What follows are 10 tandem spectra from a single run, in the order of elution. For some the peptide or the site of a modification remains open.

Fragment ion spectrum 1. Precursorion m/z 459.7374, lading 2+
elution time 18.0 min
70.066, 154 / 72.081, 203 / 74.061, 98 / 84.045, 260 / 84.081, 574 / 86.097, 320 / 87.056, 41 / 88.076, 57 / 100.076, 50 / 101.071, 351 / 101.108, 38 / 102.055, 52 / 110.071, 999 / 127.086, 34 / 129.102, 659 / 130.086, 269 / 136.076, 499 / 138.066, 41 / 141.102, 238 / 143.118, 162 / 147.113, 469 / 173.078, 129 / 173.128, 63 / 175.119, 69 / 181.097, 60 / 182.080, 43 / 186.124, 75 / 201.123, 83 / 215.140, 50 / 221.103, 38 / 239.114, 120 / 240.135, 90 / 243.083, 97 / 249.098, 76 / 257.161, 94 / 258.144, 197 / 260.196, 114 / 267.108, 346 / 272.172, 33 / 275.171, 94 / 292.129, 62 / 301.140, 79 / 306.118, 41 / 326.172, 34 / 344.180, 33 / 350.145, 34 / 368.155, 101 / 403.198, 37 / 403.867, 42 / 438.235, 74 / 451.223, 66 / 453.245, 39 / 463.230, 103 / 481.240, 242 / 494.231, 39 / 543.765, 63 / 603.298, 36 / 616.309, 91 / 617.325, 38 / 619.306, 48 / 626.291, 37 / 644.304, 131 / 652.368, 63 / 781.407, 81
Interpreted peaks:
74.061  T immonium
84.045  E-H2O immonium
84.081  K-NH3 immonium
86.097  L/I immonium
101.071  Q immonium
101.108  K immonium
102.055  E immonium
110.071  H immonium
129.102  y1-H2O
130.086  y1-NH3
136.076  Y immonium
147.113  y1
215.140  internal TL
239.114  a2
249.098  b2-H2O
257.161  y2-H2O
258.144  y2-NH3
267.108  b2
275.171  y2
292.129  internal YQ
326.172  internal ETL-H2O
344.180  internal ETL
350.145  b3-H2O
368.155  b3
438.235  y3
451.223  prec-NH3++
453.245  a4
463.230  b4-H2O
481.240  b4
616.309  a5
626.291  b5-H2O
644.304  b5
652.368  y5
781.407  y6
Rank 1: HETLYQK
P(correct): 0.99
Elemental formula: C41H63N11O13
Precursor error: -0.5 ppm
Observed mass: 917.460 Da
Residues whose order the peaks leave open: none

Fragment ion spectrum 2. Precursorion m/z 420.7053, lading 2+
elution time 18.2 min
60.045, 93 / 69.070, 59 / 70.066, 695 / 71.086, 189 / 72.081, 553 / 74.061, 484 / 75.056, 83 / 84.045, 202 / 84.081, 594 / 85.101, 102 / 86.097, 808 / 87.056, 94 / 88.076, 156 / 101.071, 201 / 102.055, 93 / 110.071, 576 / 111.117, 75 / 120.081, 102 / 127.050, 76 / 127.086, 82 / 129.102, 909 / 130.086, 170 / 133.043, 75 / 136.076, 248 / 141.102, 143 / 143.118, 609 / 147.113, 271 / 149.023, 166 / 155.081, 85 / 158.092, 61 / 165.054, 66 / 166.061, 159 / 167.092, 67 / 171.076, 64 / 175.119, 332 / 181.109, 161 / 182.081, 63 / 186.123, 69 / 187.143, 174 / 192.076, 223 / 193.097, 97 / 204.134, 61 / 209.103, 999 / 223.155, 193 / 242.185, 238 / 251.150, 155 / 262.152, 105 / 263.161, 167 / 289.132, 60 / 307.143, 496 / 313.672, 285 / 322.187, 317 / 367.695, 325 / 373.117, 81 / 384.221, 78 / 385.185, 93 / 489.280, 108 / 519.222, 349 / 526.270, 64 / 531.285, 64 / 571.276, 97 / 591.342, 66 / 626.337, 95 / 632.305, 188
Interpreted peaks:
70.066  P immonium
84.081  K-NH3 immonium
86.097  L/I immonium
110.071  H immonium
129.102  y1-H2O
130.086  y1-NH3
133.043  C(cam) immonium
147.113  y1
181.109  a2
209.103  b2
289.132  y2-H2O
307.143  y2
322.187  b3
373.117  internal PDC[Carbamidomethyl]
385.185  y6++
519.222  y4
632.305  y5
Rank 1: AHLPDC[Carbamidomethyl]K
P(correct): 0.98
Elemental formula: C35H57N11O11S
Precursor error: +0.1 ppm
Observed mass: 839.396 Da
Residues whose order the peaks leave open: P4-D5

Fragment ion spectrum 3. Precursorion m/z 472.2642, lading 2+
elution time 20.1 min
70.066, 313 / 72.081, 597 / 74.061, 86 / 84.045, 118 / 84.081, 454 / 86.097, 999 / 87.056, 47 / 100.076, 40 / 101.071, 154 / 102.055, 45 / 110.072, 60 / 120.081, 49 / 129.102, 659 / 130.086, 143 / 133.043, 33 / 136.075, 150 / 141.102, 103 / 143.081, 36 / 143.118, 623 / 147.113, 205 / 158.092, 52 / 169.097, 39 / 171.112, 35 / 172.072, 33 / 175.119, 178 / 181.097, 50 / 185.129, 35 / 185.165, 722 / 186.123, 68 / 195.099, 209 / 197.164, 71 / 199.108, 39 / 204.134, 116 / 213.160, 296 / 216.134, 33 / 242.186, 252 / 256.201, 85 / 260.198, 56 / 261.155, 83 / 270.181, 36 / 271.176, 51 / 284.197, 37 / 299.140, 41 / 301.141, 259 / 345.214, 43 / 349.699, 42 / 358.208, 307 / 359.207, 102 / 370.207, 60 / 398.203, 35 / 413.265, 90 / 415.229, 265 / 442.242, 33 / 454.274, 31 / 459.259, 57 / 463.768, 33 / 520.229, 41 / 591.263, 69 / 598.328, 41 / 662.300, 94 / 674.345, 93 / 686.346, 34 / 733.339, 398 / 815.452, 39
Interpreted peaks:
70.066  P immonium
72.081  V immonium
74.061  T immonium
84.081  K-NH3 immonium
86.097  L/I immonium
185.165  a2
213.160  b2
242.186  a3
261.155  y3
270.181  b3
398.203  y5-NH3
415.229  y5
674.345  y8
Rank 1: LVGGTTPGKGG
P(correct): 0.30
Observed mass: 942.514 Da

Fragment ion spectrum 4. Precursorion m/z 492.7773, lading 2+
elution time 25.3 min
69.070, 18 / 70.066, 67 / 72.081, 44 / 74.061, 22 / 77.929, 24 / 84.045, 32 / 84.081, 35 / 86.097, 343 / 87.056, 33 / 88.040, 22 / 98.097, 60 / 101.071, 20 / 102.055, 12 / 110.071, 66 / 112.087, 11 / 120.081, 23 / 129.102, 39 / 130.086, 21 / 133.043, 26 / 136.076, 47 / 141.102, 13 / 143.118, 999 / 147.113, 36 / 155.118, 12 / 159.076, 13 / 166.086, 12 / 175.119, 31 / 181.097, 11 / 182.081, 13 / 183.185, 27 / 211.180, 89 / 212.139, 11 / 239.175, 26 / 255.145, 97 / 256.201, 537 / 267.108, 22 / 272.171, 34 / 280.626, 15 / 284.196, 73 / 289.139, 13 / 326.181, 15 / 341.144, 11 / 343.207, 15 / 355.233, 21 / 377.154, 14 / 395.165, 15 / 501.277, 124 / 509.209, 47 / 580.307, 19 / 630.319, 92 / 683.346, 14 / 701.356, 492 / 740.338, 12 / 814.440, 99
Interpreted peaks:
70.066  P immonium
74.061  T immonium
84.045  E-H2O immonium
86.097  L/I immonium
102.055  E immonium
112.087  R-NH3 immonium
143.118  a1
159.076  internal GT
175.119  y1
255.145  y2-NH3
256.201  a2
272.171  y2
284.196  b2
326.181  y3-NH3
343.207  y3
355.233  b3
501.277  y5
630.319  y6
683.346  y7-H2O
701.356  y7
814.440  y8
Rank 1: [Carbamidomethyl]-LIAEGTAPR
P(correct): 0.90
Elemental formula: C42H73N13O14
Precursor error: +0.1 ppm
Observed mass: 983.540 Da
Residues whose order the peaks leave open: G5-T6

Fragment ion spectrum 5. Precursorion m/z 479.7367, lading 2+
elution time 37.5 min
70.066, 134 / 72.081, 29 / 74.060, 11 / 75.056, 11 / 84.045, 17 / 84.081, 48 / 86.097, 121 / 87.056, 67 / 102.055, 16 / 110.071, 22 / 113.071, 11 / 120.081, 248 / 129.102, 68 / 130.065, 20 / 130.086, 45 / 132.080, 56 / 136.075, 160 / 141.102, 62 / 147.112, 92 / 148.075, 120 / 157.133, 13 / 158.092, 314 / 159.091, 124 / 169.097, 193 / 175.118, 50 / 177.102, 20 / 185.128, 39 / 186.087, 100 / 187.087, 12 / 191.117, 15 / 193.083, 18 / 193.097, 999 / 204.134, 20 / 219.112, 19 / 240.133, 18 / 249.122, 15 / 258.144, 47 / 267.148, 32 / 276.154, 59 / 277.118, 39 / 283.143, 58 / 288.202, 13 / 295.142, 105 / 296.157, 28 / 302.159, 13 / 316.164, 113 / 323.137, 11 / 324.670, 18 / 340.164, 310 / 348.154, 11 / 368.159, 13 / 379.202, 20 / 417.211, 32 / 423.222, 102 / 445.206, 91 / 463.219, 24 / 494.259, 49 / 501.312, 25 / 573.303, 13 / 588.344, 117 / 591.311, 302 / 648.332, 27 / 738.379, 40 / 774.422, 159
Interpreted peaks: no ion series assigned
Rank 1: unassigned
Observed mass: 957.459 Da

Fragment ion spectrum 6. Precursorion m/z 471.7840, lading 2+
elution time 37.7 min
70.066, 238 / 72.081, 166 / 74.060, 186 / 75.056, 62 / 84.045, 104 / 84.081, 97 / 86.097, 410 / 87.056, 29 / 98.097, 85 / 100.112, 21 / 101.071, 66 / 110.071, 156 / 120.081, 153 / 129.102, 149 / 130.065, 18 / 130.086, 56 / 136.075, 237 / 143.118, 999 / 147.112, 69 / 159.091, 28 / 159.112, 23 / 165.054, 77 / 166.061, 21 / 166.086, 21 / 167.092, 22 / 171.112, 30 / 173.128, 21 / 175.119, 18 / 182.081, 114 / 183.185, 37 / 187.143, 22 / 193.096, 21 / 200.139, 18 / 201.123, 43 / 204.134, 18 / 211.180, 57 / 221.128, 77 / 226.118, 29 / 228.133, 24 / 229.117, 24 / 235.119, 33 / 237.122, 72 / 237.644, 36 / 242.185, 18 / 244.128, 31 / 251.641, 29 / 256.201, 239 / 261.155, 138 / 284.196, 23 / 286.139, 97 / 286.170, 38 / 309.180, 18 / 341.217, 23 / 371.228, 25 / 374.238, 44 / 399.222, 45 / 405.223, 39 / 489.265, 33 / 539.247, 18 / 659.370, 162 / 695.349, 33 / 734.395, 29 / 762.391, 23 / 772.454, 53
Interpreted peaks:
84.081  K-NH3 immonium
86.097  L/I immonium
87.056  N immonium
129.102  y1-H2O
130.086  y1-NH3
143.118  a1
147.112  y1
171.112  b1
200.139  internal IN-CO
201.123  internal ID-CO
228.133  internal IN
229.117  internal ID
244.128  y2-NH3
256.201  a2
261.155  y2
284.196  b2
286.139  internal GID
341.217  b3
374.238  y3
399.222  internal IGID
489.265  y4
659.370  y6
772.454  y7
Rank 1: [Carbamidomethyl]-IIGIDINK
P(correct): 0.90
Elemental formula: C42H75N11O13
Precursor error: -1.2 ppm
Observed mass: 941.553 Da
Residues whose order the peaks leave open: none

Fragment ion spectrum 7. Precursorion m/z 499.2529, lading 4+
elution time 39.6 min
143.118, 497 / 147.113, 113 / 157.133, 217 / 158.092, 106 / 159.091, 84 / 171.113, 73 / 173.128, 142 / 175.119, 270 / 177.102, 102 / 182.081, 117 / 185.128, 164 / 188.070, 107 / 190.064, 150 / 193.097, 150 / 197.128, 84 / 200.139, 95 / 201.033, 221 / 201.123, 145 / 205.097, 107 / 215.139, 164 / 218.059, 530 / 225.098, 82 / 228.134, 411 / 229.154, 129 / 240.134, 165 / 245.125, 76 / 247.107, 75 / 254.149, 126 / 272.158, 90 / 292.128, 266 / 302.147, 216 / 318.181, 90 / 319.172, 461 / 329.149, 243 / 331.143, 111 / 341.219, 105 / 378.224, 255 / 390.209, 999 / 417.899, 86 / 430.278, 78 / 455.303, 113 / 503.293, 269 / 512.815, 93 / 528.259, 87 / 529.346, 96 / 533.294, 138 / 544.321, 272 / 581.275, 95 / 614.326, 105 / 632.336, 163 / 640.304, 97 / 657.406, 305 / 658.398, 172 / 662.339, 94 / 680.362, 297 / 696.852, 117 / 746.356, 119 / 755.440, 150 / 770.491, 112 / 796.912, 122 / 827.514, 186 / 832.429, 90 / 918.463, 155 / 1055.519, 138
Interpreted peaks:
158.092  y1-NH3
175.119  y1
190.064  a2
218.059  b2
245.125  y2-NH3
254.149  internal LAS-H2O
272.158  internal LAS
302.147  y3-NH3
319.172  y3
331.143  b3
390.209  y4
503.293  y5
528.259  y10++
614.326  y6-H2O
632.336  y6
640.304  y12++
696.852  y13++
746.356  b14++
796.912  y15++
832.429  y16++
918.463  y9
1055.519  y10
Rank 1: GC[Carbamidomethyl]LASLLSHHSAQELAGSR
P(correct): 0.99
Elemental formula: C82H136N28O28S
Precursor error: +1.3 ppm
Observed mass: 1992.982 Da
Residues whose order the peaks leave open: G1-C2, S5-L6, S8-H9, S11-Q13, G17-S18

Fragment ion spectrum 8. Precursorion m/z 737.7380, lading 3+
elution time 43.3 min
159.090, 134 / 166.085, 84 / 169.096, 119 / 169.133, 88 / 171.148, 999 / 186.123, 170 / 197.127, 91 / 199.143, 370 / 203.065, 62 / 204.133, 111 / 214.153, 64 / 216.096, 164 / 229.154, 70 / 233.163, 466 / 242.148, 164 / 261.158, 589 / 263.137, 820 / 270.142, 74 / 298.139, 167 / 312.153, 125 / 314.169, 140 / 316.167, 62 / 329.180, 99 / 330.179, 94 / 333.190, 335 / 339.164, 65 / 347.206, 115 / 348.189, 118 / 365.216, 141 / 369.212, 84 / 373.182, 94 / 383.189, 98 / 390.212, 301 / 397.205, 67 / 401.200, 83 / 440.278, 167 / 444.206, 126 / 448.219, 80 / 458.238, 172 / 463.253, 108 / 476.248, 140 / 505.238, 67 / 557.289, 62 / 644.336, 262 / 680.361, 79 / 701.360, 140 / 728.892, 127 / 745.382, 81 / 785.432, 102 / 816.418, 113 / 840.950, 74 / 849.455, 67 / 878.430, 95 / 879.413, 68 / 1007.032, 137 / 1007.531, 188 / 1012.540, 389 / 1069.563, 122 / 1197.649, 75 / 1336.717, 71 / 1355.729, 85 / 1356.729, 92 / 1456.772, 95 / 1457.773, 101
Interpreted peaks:
159.090  W immonium
171.148  a2
199.143  b2
216.096  y3-NH3++
270.142  internal ATP
312.153  internal PVD
314.169  b3
316.167  y2-NH3
329.180  internal SLQ
333.190  y2
369.212  internal PVAT
383.189  b4-H2O
401.200  b4
444.206  internal DSLQ
448.219  y3
644.336  y5
728.892  y13++
745.382  y6
785.432  y14++
816.418  y7
840.950  y15-NH3++
849.455  y15++
1007.032  y18++
1007.531  y18++ iso1
1012.540  y9
1197.649  y10
1355.729  y12
1356.729  y12 iso1
1456.772  y13
1457.773  y13 iso1
Rank 1: VVDSLQLTGTK[Carbamidomethyl]PVATPVDWK
P(correct): 0.75
Observed mass: 2210.192 Da

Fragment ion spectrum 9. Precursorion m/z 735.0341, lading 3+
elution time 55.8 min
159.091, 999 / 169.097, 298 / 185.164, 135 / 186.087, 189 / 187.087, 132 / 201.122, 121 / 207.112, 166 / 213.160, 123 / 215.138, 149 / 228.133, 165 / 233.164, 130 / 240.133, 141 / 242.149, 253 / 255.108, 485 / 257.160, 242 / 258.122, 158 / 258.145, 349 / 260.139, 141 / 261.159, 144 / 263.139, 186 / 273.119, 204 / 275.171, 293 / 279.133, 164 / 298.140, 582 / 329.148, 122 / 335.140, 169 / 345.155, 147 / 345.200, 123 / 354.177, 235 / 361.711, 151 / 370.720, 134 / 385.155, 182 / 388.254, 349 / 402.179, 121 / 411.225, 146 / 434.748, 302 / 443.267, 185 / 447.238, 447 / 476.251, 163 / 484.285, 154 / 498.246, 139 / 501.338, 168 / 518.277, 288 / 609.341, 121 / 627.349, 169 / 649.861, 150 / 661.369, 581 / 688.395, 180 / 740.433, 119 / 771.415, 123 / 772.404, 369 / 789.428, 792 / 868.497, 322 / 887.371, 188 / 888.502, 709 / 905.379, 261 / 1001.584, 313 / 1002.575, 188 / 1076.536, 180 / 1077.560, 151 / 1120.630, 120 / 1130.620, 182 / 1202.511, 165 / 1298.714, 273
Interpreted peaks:
169.097  internal PA
185.164  internal LV-CO
186.087  b2
213.160  internal LV
228.133  internal VQ
242.149  internal LQ
255.108  b3-H2O
257.160  y2-H2O
258.145  y2-NH3
273.119  b3
275.171  y2
298.140  internal PAE
354.177  b4-H2O
388.254  y3
402.179  internal QC[Carbamidomethyl]L
411.225  internal PAEL
501.338  y4
649.861  y11++
661.369  y5
772.404  y14++
789.428  y6
887.371  b10-H2O
888.502  y7
905.379  b10
1001.584  y8
1130.620  y9
1202.511  b13
1298.714  y11
Rank 1: ANSVAC[Carbamidomethyl]GSASPAELVQC[Carbamidomethyl]LLQK
P(correct): 0.99
Elemental formula: C91H155N27O32S2
Precursor error: +1.4 ppm
Observed mass: 2202.080 Da
Residues whose order the peaks leave open: A1-N2, V4-G7, S8-S10, P11-A12, Q20-K21

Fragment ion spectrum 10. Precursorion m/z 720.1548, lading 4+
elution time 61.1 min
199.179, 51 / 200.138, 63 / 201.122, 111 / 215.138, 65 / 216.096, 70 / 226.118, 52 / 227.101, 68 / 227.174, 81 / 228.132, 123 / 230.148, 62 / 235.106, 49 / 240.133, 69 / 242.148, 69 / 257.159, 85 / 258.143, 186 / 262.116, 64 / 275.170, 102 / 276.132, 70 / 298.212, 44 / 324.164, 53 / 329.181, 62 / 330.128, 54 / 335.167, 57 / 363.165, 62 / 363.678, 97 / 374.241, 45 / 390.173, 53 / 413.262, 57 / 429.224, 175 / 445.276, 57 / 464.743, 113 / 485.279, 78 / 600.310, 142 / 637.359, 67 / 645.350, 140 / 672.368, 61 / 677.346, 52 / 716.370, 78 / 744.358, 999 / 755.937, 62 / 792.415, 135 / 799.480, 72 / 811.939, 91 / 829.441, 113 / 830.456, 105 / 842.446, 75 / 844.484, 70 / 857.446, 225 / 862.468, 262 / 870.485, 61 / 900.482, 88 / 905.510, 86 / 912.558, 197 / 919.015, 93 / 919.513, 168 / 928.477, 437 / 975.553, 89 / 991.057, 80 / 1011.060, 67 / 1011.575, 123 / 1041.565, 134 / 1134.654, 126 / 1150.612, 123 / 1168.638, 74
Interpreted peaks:
199.179  internal LL-CO
200.138  internal QV-CO
201.122  internal VT
215.138  internal LT
216.096  internal TN
227.174  internal LL
228.132  internal QV
230.148  internal TK
242.148  internal GIA
257.159  y2-H2O
258.143  y2-NH3
262.116  internal NF
275.170  y2
276.132  internal FQ
298.212  internal IAL
329.181  internal LTN
335.167  b6-H2O++
363.165  internal TNF
363.678  b7-H2O++
374.241  y3
390.173  internal NFQ
429.224  b8++
445.276  y4
464.743  b9++
485.279  b4
600.310  b5
645.350  y6
716.370  a7
744.358  b7
792.415  y7
811.939  y14++
857.446  b8
862.468  y15++
900.482  a9
905.510  y8
919.015  y16++
919.513  y16++ iso1
928.477  b9
975.553  y17++
1011.060  y18++
1041.565  b10
1134.654  y10
Rank 1: [Carbamidomethyl]-RTAVDSGIALLTNFQVTKLFAEAVQK
P(correct): 0.65
Observed mass: 2876.590 Da

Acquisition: Sample conditions: material: liver. The digestion used trypsin. How were the ions fragmented? By HCD.